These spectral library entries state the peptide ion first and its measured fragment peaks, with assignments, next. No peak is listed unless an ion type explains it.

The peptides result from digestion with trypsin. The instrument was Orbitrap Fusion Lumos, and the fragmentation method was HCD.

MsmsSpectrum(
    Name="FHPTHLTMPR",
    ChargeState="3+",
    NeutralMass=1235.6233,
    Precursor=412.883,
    msms=[
    (110.0719, 59, "imm H"),
    (120.0803, 33, "imm F"),
    (175.1186, 17, "y1"),
    (255.1459, 20, "y2-NH3"),
    (257.1398, 35, "a2"),
    (272.1734, 17, "y2"),
    (285.1349, 90, "b2"),
    (377.7063, 70, "y6++"),
    (403.2100, 14, "y3"),
    (428.2287, 18, "y7++"),
    (476.7540, 46, "y8++"),
    (504.2636, 100, "y4"),
    (617.3481, 61, "y5"),
    (754.4055, 30, "y6"),
    (855.4610, 17, "y7")
]
)
Assignment confidence: 99%

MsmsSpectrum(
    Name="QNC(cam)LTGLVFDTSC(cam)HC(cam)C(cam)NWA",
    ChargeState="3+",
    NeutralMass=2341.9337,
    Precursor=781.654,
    msms=[
    (120.0814, 23, "imm F"),
    (133.0434, 4, "imm C(cam)"),
    (159.0925, 100, "imm W"),
    (226.0833, 7, "b2-NH3"),
    (243.1102, 11, "b2"),
    (263.1036, 7, "int. FD"),
    (272.1609, 6, "int. LTG"),
    (273.1347, 6, "int. NW-CO"),
    (275.0812, 3, "int. NC(cam)"),
    (276.1357, 19, "y2"),
    (301.1296, 4, "int. NW"),
    (362.1730, 6, "int. VFD"),
    (386.1144, 28, "b3-NH3"),
    (403.1417, 12, "b3"),
    (499.2022, 7, "b4-NH3"),
    (516.2261, 6, "b4"),
    (599.2613, 4, "b5-H2O"),
    (600.2459, 14, "b5-NH3"),
    (617.2761, 5, "b5"),
    (656.2895, 8, "b6-H2O"),
    (657.2722, 9, "b6-NH3"),
    (674.2969, 15, "b6"),
    (720.7443, 7, "y11-NH3++"),
    (759.3896, 5, "a7"),
    (769.3679, 18, "b7-H2O"),
    (770.3583, 28, "b7-NH3"),
    (787.3800, 28, "b7"),
    (855.3397, 5, "y14-NH3++"),
    (855.8364, 6, "y14-NH3++ iso1"),
    (858.4572, 4, "a8"),
    (868.4408, 13, "b8-H2O"),
    (869.4296, 17, "b8-NH3"),
    (886.4484, 18, "b8"),
    (905.8522, 5, "y15-NH3++"),
    (968.8887, 3, "b16-NH3++"),
    (1025.4122, 15, "b17-H2O++"),
    (1034.4126, 8, "b17++"),
    (1077.3391, 8, "y8-NH3"),
    (1094.3643, 6, "y8"),
    (1148.5355, 3, "b10"),
    (1178.3907, 8, "y9-NH3"),
    (1195.4055, 4, "y9"),
    (1293.4268, 11, "y10-NH3"),
    (1310.4498, 7, "y10"),
    (1440.4908, 10, "y11-NH3"),
    (1457.5074, 6, "y11")
]
)
Assignment confidence: 99%